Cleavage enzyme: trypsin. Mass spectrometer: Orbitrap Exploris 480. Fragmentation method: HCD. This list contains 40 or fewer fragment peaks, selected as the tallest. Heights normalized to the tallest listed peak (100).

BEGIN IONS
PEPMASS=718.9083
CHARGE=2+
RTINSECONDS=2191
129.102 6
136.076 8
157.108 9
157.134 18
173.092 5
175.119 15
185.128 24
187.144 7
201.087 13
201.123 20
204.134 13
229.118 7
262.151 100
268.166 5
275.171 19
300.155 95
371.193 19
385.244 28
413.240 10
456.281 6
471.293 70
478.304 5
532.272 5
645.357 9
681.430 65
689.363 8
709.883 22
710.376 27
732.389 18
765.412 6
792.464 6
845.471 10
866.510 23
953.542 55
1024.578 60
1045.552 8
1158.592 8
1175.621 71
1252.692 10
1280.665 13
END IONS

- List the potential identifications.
  LADIASGQPLPVAGK
Est. probability: 99%

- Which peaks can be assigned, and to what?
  [(204.134, "y2"), (275.171, "y3"), (471.293, "y5"), (681.430, "y7"), (866.510, "y9"), (953.542, "y10"), (1024.578, "y11"), (1252.692, "y13"), (185.128, "b2"), (300.155, "b3"), (413.240, "b4"), (129.102, "y1-H2O"), (792.464, "y8-NH3"), (157.134, "a2"), (385.244, "a4"), (201.123, "DI-CO internal"), (229.118, "DI internal"), (268.166, "PVA internal"), (371.193, "ADIA internal"), (478.304, "PLPVA internal")]

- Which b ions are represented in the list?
  b2, b3 and b4.

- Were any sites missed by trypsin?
  It has none.

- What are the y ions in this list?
  y2, y3, y5, y7, y9, y10, y11 and y13.